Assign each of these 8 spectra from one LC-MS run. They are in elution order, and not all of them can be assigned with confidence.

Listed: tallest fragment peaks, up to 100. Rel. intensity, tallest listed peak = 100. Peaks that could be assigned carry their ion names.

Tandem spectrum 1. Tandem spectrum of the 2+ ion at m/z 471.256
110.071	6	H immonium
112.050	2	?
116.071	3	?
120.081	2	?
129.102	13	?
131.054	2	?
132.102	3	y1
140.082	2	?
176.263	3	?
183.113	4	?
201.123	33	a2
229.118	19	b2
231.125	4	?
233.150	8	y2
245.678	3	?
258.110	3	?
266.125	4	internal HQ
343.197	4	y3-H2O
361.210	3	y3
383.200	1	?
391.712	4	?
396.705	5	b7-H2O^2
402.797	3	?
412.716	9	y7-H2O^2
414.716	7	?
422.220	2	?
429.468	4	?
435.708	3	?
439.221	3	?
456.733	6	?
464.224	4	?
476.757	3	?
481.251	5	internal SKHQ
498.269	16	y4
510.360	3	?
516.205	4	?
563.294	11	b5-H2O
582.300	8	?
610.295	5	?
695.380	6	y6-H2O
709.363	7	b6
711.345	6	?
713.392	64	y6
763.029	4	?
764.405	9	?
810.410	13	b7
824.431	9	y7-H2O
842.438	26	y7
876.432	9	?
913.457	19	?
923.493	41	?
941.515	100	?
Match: VESKHQTL 0.98
Mods: none
Precursor neutral mass: 940.497 Da

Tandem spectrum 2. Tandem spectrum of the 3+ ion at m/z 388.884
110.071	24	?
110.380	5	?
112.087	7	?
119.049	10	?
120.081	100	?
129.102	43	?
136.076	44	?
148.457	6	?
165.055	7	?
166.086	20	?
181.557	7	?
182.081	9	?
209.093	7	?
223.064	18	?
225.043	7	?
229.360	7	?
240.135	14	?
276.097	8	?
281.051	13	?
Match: none found
Precursor neutral mass: 1163.630 Da

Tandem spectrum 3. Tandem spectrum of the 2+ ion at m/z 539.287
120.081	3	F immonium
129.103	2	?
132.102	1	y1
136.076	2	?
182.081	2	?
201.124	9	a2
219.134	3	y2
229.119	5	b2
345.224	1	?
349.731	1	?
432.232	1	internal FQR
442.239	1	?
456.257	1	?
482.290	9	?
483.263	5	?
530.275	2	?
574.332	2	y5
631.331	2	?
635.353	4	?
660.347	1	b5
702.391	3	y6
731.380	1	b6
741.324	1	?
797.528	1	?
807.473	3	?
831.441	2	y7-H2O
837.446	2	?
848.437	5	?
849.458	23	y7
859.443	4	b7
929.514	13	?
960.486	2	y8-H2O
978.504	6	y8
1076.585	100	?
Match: VEFQRAQSL 0.99
Mods: none
Precursor neutral mass: 1076.559 Da

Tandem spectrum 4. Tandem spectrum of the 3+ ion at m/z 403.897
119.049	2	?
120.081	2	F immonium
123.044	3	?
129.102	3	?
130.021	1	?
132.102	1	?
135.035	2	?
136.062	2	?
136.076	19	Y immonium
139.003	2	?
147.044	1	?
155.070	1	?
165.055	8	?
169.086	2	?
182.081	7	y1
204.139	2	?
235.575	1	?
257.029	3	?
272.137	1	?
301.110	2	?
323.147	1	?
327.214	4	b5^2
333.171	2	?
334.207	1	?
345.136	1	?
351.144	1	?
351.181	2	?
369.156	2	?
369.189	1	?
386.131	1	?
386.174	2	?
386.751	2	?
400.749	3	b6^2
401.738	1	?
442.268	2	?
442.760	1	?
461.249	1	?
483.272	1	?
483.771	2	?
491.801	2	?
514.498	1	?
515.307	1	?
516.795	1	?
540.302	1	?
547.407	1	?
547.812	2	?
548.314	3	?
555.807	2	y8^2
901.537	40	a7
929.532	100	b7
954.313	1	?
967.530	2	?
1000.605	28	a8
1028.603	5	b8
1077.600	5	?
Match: VQRLRFEVY 0.90
Mods: none
Precursor neutral mass: 1208.669 Da

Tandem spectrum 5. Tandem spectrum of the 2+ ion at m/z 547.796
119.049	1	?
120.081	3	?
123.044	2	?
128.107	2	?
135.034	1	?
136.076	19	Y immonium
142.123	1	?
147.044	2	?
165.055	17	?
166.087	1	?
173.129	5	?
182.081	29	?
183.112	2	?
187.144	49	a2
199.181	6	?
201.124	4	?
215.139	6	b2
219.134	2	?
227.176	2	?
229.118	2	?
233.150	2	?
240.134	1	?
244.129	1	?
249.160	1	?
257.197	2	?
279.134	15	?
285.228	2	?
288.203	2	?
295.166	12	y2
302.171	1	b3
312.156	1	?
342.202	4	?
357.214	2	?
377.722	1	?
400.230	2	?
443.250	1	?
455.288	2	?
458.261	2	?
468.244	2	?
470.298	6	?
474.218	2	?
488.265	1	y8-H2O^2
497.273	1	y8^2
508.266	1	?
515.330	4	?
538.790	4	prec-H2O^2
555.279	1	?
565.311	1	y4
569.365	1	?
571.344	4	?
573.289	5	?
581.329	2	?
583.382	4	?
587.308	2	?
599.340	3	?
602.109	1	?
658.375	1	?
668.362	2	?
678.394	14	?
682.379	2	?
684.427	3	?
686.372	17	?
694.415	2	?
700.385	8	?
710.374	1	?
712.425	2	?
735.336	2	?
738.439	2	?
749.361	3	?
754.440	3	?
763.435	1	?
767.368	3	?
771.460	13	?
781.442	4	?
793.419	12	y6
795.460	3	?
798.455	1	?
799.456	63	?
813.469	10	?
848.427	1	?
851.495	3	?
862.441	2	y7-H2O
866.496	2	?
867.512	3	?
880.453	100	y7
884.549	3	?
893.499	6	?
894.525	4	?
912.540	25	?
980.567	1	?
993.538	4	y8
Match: TLSEVNRYL 0.75
Precursor neutral mass: 1093.577 Da
Probably mixed in: KTDLLLEPY/2 at m/z 546.30, with y1 (182.081), y2 (279.134), b4 (458.261), b5 (571.344), b6 (684.427), b7 (813.469)

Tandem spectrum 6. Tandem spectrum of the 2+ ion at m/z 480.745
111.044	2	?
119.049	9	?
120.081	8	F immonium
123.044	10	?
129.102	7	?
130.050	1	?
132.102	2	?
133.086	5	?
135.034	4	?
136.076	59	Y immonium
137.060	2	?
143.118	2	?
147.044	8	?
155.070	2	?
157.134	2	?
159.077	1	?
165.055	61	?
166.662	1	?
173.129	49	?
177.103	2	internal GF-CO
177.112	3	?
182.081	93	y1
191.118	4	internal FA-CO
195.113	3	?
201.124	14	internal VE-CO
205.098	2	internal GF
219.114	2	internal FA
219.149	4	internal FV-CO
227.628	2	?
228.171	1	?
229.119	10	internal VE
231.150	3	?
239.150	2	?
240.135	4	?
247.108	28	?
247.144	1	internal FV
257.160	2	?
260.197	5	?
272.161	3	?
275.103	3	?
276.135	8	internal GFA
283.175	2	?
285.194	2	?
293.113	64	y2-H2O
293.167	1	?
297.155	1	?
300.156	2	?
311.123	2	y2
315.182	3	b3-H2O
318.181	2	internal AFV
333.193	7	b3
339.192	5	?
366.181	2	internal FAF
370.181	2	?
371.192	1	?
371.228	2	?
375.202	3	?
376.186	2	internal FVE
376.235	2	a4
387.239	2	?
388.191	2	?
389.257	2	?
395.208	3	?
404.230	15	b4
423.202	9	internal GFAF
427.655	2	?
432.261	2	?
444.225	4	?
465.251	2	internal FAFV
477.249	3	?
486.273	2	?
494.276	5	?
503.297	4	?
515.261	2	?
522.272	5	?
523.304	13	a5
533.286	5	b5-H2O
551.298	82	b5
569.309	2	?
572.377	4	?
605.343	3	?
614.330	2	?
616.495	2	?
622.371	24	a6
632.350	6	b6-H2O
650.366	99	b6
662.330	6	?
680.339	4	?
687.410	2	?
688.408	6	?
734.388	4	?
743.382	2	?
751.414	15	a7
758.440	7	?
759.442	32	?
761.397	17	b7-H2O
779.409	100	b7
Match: KGFAFVEY 0.90
Mods: none
Precursor neutral mass: 959.475 Da

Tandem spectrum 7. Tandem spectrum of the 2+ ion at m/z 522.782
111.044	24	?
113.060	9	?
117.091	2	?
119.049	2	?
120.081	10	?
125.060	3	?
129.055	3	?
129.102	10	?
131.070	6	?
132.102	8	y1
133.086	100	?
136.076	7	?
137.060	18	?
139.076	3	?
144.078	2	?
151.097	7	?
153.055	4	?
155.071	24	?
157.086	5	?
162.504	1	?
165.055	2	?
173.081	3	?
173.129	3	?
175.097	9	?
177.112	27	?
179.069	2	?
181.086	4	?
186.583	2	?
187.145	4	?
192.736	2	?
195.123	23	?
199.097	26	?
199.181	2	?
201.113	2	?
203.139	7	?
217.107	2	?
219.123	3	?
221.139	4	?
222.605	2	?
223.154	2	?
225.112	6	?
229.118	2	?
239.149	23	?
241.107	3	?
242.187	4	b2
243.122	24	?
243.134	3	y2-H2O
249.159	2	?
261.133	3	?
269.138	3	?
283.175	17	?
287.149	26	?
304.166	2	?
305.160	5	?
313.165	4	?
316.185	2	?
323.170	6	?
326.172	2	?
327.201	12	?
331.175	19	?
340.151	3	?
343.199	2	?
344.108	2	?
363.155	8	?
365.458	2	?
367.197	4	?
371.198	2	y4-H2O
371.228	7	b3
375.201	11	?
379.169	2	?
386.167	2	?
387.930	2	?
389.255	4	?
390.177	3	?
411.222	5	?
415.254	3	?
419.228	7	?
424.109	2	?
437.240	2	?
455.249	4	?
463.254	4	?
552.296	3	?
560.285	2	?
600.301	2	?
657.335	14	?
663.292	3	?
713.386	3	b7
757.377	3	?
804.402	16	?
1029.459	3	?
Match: KIEIGDGAEL 0.35 / KLENDIAEI 0.15 / KLEVNEAEL 0.10
Precursor neutral mass: 1043.549 Da

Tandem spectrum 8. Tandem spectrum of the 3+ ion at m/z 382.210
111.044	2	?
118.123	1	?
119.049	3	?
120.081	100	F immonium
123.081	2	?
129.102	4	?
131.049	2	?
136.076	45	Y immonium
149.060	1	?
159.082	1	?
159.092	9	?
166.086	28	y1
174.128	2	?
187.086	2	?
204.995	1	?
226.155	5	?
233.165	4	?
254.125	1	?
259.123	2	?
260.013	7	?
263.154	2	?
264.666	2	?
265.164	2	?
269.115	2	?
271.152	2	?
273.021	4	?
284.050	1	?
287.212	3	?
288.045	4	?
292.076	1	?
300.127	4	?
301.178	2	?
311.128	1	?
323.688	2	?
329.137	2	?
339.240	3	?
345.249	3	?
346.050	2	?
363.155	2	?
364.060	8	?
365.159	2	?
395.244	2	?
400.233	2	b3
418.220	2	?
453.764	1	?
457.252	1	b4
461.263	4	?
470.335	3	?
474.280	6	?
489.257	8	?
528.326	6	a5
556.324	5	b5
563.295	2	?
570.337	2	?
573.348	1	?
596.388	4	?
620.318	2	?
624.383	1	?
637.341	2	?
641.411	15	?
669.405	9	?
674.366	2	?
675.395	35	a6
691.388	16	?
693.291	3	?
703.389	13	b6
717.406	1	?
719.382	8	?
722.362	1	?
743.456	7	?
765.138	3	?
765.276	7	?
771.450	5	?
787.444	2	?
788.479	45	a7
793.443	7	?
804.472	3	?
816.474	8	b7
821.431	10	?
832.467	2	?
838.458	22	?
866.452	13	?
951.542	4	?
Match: RKDGVFLYF 0.90
Mods: none
Precursor neutral mass: 1143.608 Da

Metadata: The analysed material came from Homo sapiens. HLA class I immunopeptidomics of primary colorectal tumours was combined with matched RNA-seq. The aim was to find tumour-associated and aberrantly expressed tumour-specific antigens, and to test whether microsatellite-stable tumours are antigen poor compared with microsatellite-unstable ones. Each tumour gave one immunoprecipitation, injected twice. Sample conditions: material: primary tumor tissue (colon); clinical group: colorectal adenocarcinoma; extract: HLA class I peptides (W6/32 immunoprecipitation). Protease treatment was omitted before the peptides were measured. Acquired on Orbitrap Ascend.